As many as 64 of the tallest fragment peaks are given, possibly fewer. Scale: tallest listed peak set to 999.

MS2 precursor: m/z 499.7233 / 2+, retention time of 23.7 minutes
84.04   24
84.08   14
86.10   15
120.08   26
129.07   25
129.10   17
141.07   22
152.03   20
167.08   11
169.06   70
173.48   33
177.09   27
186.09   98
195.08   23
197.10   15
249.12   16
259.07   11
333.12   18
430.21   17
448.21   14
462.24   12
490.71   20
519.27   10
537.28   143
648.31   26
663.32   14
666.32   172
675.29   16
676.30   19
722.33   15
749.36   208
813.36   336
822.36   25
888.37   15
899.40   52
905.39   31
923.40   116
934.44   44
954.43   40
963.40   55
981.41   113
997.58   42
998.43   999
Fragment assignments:
Imm-E-H2O	84.04
Imm-F	120.08
b2-NH3	169.06
y2	177.09
b2	186.09
b3	333.12
y4-H2O	462.24
prec-H2O²⁺	490.71
y5-H2O	519.27
y5	537.28
y6-H2O	648.31
y6	666.32
b6	675.29
y7-CH4SO	749.36
y7	813.36
b7	822.36
b8-H2O	905.39
b8	923.40
prec	998.43
Possible peptides:
* GQM(+15.99)EGRFTG [secure]
Molecular formula: C40H63N13O15S
Monoisotopic mass: 997.4287 Da
Mass error: +3.3 ppm
Matched intensity: 78%
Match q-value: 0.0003
Organism: Homo sapiens
Observed mass: 997.432 Da
Stretches of unproven order: G1-Q2, G5-R6

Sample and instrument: The sample comes from Homo sapiens. Experimental condition: run type: fraction series; strain: SK-N-MC expressing HLA-A*02:01; material: cells; health: Ewing sarcoma; treatment: untreated; extract: HLA class I peptides (bb7.2 immunoprecipitation); fraction: 1. Proteolytic digestion was not part of the sample preparation. Instrument used: Orbitrap Fusion.